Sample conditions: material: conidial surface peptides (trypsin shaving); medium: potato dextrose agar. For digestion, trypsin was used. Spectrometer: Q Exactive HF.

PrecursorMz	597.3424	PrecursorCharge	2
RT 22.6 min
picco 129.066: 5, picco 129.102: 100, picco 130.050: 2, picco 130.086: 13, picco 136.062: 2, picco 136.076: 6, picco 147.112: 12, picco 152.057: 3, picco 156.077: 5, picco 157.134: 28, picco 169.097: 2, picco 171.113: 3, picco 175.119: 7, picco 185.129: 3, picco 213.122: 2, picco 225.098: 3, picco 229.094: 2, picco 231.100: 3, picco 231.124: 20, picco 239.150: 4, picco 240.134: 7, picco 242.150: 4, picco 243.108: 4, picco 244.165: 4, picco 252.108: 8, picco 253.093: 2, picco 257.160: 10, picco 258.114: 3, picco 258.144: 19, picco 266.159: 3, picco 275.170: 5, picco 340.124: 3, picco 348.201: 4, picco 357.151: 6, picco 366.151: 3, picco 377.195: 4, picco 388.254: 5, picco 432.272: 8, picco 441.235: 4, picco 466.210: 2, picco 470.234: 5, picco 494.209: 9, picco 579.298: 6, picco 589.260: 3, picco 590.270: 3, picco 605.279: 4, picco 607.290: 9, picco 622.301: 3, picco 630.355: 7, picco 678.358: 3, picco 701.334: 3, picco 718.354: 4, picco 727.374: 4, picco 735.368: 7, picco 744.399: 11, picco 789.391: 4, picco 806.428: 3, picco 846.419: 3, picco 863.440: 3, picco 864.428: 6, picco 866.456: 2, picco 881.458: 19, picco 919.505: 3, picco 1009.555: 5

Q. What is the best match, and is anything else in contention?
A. AIKHNNQLQK
Certainty: confident
Competing matches: n/a

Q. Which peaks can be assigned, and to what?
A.
y1-H2O: 129.102
a2: 157.134
y7: 881.458
y2-NH3: 258.144
y1-NH3: 130.086
y1: 147.112
y6: 744.399
y2-H2O: 257.160
internal HNNQ: 494.209
b4-H2O: 432.272
y5: 630.355
internal NNQ: 357.151
y7-NH3: 864.428
y8: 1009.555
y2: 275.170
internal NNQL: 470.234
y3: 388.254
y7²⁺: 441.235
y6-NH3: 727.374
b7-NH3: 789.391
b2: 185.129
internal HNN: 366.151
b6: 678.358
b8: 919.505
b7: 806.428

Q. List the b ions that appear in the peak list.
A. b2, b6, b7 and b8.

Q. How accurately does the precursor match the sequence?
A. The calculated m/z comes out at 597.3411, for an error of +2.2 ppm.

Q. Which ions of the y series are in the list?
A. y1, y2, y3, y5, y6, y7 and y8.